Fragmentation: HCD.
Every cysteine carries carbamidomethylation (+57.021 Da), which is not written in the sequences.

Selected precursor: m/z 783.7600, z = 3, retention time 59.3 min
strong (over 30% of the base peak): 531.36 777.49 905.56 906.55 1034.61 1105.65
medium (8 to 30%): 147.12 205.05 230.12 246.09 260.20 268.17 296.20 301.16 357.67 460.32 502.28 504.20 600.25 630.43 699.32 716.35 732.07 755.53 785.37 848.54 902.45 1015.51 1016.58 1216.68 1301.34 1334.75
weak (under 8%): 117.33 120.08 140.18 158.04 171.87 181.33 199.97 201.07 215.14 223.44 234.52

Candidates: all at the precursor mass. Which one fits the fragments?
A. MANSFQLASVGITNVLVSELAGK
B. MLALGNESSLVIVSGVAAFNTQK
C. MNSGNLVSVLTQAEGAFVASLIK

Answer: C, MNSGNLVSVLTQAEGAFVASLIK. How many b and y ions match? 1 for A, 1 for B and 12 for C.

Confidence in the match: 0.99
Peak identities:
| m/z | ion |
|---|---|
| 120.08 | imm F |
| 147.12 | y1+ |
| 215.14 | int LT |
| 230.12 | int TQ |
| 246.09 | b2+ |
| 260.20 | y2+ |
| 301.16 | int TQA |
| 460.32 | y4+ |
| 504.20 | b5+ |
| 531.36 | y5+ |
| 600.25 | b6-NH3+ |
| 630.43 | y6+ |
| 699.32 | b7-NH3+ |
| 716.35 | b7+ |
| 777.49 | y7+ |
| 785.37 | b8-H2O+ |
| 848.54 | y8+ |
| 902.45 | b9+ |
| 905.56 | y9+ |
| 1016.58 | y10-H2O+ |
| 1034.61 | y10+ |
| 1105.65 | y11+ |
| 1216.68 | y12-NH3+ |
| 1334.75 | y13+ |